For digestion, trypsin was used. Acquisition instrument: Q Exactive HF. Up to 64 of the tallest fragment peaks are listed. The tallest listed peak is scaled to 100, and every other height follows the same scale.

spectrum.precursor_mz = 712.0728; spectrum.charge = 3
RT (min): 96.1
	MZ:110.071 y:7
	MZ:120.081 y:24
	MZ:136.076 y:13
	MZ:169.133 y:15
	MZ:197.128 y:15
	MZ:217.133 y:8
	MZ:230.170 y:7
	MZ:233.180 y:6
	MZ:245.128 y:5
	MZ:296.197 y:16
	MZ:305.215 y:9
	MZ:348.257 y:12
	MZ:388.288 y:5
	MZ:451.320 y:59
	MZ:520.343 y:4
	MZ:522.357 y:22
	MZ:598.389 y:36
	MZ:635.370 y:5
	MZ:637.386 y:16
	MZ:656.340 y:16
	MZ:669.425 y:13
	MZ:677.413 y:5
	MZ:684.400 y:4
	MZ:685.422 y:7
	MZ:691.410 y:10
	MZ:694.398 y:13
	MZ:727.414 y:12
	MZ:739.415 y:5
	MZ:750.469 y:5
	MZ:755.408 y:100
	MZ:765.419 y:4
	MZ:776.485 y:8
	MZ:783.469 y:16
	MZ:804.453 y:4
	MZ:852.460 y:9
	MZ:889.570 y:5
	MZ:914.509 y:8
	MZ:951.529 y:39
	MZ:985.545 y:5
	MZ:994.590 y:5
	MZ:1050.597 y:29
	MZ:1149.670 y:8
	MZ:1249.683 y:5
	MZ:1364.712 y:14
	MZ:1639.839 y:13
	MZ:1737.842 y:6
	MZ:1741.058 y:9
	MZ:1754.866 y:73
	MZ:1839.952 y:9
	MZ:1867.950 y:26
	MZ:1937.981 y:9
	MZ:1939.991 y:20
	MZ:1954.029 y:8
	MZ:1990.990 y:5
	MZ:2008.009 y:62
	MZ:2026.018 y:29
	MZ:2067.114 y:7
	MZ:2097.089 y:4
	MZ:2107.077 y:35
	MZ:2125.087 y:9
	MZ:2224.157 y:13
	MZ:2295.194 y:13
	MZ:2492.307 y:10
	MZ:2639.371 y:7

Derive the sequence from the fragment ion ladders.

The precursor sits at m/z 712.0728 with charge 3+, so the neutral mass is 2133.197 Da.

y series, C-terminal end first, starting from the mass of water plus a proton (19.018):
y1 451.320: +432.302 = K(+304.21)
y2 598.389: +147.069 = F
y3 669.425: +71.036 = A
y4 783.469: +114.044 = N
y5 914.509: +131.040 = M
y6 985.545: +71.036 = A
End of the y ladder to MH+: 1148.66 = unidentified residues

The b ions, taken from the N-terminus, build up from a proton (1.007):
b? 656.340: +655.333 = unidentified residues
b? 755.408: +99.068 = V
b? 852.460: +97.052 = P
b? 951.529: +99.069 = V
b? 1050.597: +99.068 = V
b? 1149.670: +99.073 = V

Together the steps give <gap 655.333>VPVVVAMNAFK[TMTpro], with each open stretch written as its mass.

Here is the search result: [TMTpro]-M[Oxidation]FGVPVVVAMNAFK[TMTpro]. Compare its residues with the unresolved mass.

[TMTpro]-M[Oxidation]FG weighs 655.332, for the gap of 655.333.
Whole peptide: calculated 2133.198 Da, measured 2133.197.

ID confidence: 0.99
Peak labels:
imm(F) 120.081
int VPV 296.197
whole tag 305.215
y1 451.320
y2 598.389
b3 656.340
y3 669.425
b4-CH4SO 691.410
a4 727.414
b4 755.408
y4 783.469
b5 852.460
y5 914.509
b6 951.529
y6 985.545
b7 1050.597
b8 1149.670